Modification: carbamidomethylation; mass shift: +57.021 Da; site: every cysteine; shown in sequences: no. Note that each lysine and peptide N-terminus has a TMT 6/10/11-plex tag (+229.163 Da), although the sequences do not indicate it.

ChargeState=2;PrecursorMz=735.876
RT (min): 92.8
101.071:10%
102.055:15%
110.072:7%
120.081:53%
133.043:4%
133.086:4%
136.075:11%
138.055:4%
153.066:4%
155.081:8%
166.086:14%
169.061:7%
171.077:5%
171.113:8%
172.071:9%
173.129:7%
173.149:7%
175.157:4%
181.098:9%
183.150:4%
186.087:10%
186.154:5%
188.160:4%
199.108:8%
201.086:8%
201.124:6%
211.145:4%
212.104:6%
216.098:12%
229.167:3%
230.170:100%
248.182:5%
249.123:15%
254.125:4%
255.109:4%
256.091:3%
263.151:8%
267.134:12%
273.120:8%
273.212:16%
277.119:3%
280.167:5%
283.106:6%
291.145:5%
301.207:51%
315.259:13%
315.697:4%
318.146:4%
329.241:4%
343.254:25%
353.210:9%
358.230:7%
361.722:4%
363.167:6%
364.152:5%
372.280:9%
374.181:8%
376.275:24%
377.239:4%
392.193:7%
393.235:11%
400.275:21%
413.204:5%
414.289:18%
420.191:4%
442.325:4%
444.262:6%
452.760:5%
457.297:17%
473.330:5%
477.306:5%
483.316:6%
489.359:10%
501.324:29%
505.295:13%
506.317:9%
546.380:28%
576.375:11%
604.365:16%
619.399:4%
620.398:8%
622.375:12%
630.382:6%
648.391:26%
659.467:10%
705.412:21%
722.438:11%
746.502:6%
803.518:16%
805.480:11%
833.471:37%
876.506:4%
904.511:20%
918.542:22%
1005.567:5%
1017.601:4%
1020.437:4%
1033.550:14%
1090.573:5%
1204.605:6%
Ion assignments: y1 +F at 166.086 | y2 +T at 267.134 | b1 +L at 343.254 | b2 +A at 414.289 | b3 +S at 501.324 | b4 +F at 648.391 | b5 +G at 705.412 | b6 +Q at 833.471 | b7 +A at 904.511 | b8 +E at 1033.550 | b9 +G at 1090.573 | b10 +N at 1204.605 | y2-H2O at 249.123 | y3-H2O at 363.167 | y3-NH3 at 364.152 | y4-H2O at 420.191 | b3-H2O at 483.316 | b4-H2O at 630.382 | a1 at 315.259 | a3 at 473.330 | a4 at 620.398 | a6 at 805.480 | int(GNT-H2O) at 255.109 | int(GNT) at 273.120 | immonium Q at 101.071 | immonium E at 102.055 | immonium F at 120.081 | whole tag at 230.170
Assignment: LASFGQAEGNTF [firm]
Theoretical neutral mass: 1469.7353 Da; Source protein: Jacalin-type lectin domain-containing protein (A0A3Q2I8J7); Location: 154-165; Species: Equus caballus; Measured neutral mass: 1469.737 Da; Residues whose order the peaks leave open: none

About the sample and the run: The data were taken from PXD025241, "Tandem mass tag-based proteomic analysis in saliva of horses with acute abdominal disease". Sample organism: Equus caballus. Sample details: material: saliva; mixed conditions: acute abdominal disease and healthy horses with pooled internal standard. Digested with trypsin. MS instrument: Q Exactive Plus.